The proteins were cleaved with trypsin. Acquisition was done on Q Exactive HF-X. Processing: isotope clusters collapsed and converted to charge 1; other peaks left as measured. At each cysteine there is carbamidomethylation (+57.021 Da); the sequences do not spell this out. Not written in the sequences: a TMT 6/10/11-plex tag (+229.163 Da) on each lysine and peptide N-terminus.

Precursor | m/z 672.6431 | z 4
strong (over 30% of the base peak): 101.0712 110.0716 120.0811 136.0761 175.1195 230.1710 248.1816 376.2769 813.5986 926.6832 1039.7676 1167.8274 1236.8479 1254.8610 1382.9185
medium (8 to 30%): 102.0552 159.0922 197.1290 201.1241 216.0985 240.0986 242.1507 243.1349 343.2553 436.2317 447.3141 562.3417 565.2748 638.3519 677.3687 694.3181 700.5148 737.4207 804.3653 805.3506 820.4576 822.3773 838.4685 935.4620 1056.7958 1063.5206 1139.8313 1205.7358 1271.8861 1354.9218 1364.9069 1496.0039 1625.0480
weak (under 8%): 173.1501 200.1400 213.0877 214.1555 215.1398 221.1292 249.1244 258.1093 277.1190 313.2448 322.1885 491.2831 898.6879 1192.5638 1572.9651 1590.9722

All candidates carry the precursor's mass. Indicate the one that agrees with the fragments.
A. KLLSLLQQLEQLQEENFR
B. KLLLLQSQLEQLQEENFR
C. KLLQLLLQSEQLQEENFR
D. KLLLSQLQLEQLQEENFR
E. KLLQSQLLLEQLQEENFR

B.

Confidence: firm, 98%
Ion assignments: [(101.0712, "immonium Q"), (102.0552, "immonium E"), (120.0811, "immonium F"), (175.1195, "y1"), (214.1555, "int(LQ-CO)"), (215.1398, "int(LE-CO)"), (216.0985, "int(QS)"), (230.1710, "intact tag"), (240.0986, "int(EQ-H2O)"), (242.1507, "int(LQ)"), (243.1349, "int(LE)"), (258.1093, "int(EQ)"), (322.1885, "y2"), (436.2317, "y3"), (565.2748, "y4"), (694.3181, "y5"), (700.5148, "b2"), (804.3653, "y6-H2O"), (805.3506, "y6-NH3"), (813.5986, "b3"), (822.3773, "y6"), (898.6879, "a4"), (926.6832, "b4"), (935.4620, "y7"), (1039.7676, "b5"), (1063.5206, "y8"), (1139.8313, "a6"), (1167.8274, "b6"), (1192.5638, "y9"), (1236.8479, "b7-H2O"), (1254.8610, "b7"), (1354.9218, "a8"), (1364.9069, "b8-H2O"), (1382.9185, "b8"), (1496.0039, "b9"), (1625.0480, "b10")]